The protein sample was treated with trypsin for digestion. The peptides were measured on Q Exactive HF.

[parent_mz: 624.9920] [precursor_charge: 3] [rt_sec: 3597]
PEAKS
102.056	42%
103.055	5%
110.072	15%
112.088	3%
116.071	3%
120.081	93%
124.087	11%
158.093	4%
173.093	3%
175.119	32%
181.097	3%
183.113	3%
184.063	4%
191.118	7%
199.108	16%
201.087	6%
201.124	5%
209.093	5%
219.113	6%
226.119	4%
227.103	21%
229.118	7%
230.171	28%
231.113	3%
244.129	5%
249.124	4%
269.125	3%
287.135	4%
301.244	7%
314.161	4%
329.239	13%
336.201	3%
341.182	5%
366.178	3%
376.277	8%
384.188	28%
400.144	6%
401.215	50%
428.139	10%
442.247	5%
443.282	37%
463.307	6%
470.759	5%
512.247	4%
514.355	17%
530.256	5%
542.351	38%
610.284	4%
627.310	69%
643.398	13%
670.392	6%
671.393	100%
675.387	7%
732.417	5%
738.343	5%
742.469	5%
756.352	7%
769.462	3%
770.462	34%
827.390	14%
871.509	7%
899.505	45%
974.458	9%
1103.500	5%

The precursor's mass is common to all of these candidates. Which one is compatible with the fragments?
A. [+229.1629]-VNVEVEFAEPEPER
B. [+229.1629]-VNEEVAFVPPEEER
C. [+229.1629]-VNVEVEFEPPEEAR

Option A: [+229.1629]-VNVEVEFAEPEPER. How many b and y ions match? 15 for A, 4 for B and 10 for C.

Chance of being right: 99%
Fragment assignments: 175.12 -> y1 +R | 401.22 -> y3 +PE | 530.26 -> y4 +E | 627.31 -> y5 +P | 314.16 -> y5^2 | 756.35 -> y6 +E | 827.39 -> y7 +A | 974.46 -> y8 +F | 1103.50 -> y9 +E | 329.24 -> b1 +[+229.1629]-V | 443.28 -> b2 +N | 542.35 -> b3 +V | 671.39 -> b4 +E | 770.46 -> b5 +V | 899.51 -> b6 +E | 158.09 -> y1-17 | 287.14 -> y2-17 | 384.19 -> y3-17 | 512.25 -> y4-18 | 610.28 -> y5-17 | 738.34 -> y6-18 | 301.24 -> a1 | 514.36 -> a3 | 643.40 -> a4 | 742.47 -> a5 | 871.51 -> a6 | 173.09 -> int(AE-28) | 191.12 -> int(FA-28) | 199.11 -> int(EP-28) | 201.09 -> int(AE) | 201.12 -> int(VE-28) | 209.09 -> int(EP-18) | 219.11 -> int(FA) | 227.10 -> int(EP) | 229.12 -> int(VE) | 102.06 -> immonium E | 112.09 -> immonium R-17 | 120.08 -> immonium F | 230.17 -> cleaved tag